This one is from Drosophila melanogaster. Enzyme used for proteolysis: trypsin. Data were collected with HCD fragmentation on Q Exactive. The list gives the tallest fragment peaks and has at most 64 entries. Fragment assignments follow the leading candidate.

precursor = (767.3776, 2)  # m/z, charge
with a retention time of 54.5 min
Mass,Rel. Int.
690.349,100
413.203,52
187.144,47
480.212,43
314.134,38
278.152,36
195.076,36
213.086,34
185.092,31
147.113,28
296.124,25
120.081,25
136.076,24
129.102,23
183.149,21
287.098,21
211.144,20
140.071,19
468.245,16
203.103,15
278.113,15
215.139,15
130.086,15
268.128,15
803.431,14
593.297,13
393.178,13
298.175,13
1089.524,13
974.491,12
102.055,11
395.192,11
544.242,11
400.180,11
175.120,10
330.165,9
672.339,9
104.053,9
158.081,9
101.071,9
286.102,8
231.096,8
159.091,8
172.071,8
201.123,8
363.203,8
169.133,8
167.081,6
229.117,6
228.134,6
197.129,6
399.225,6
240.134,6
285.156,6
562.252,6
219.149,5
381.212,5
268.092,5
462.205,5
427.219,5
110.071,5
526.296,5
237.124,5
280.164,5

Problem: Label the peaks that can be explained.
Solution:
- 102.055: a_1+
- 104.053: imm. M
- 129.102: y_1-H2O+
- 130.086: y_1-NH3+
- 147.113: y_1+
- 172.071: int(GN)
- 183.149: int(LP-CO)
- 187.144: int(TL-CO)
- 197.129: int(TL-H2O)
- 201.123: int(LS)
- 203.103: a_2+
- 211.144: int(LP)
- 213.086: b_2-H2O+
- 215.139: int(TL)
- 228.134: int(NL)
- 229.117: int(LD)
- 231.096: b_2+
- 278.152: y_2+
- 280.164: int(PLS-H2O)
- 285.156: int(GNL)
- 287.098: int(DGN)
- 298.175: int(PLS)
- 314.134: b_3-H2O+
- 330.165: int(TLD)
- 393.178: y_3+
- 400.180: int(LDGN)
- 413.203: int(PLSD)
- 427.219: b_4-H2O+
- 462.205: y_4-H2O+
- 480.212: y_4+
- 544.242: int(PLSDM)
- 593.297: y_5+
- 672.339: y_6-H2O+
- 690.349: y_6+
- 803.431: y_7+
- 974.491: y_9+
- 1089.524: y_10+

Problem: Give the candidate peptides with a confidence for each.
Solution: ETTLDGNLPLSDMK, probability 0.99